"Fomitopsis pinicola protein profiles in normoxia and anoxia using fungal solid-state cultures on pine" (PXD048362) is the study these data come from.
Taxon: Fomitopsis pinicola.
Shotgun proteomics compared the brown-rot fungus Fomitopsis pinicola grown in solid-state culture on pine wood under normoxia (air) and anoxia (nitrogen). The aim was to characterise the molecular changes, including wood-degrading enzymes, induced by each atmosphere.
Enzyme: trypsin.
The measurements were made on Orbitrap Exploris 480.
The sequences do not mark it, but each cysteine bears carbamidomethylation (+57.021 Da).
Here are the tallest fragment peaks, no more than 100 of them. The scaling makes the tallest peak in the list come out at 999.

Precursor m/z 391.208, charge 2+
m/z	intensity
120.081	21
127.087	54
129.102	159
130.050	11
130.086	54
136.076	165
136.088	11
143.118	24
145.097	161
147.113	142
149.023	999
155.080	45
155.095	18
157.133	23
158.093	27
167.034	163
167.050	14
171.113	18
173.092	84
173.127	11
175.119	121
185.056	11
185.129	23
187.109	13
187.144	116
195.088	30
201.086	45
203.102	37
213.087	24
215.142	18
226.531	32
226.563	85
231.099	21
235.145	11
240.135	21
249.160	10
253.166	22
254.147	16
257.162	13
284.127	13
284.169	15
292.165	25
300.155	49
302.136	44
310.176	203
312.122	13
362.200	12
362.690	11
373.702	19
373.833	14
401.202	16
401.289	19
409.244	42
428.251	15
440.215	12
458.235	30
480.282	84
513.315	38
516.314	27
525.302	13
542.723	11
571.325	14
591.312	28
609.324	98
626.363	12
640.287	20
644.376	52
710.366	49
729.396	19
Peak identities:
- 129.102: y1-H2O
- 130.086: y1-NH3
- 136.076: Y immonium
- 145.097: a2
- 147.113: y1
- 155.080: b2-H2O
- 173.092: b2
- 284.127: b3-H2O
- 292.165: y2-H2O
- 300.155: internal EAV
- 302.136: b3
- 310.176: y2
- 401.202: internal TEAV
- 409.244: y3
- 480.282: y4
- 591.312: y5-H2O
- 609.324: y5
- 710.366: y6
Top candidate: ATEAVYK - 0.99
Modifications: none
Intensity explained: 38%
Bond coverage: 6 of 6
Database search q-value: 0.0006
Stretches of unproven order: none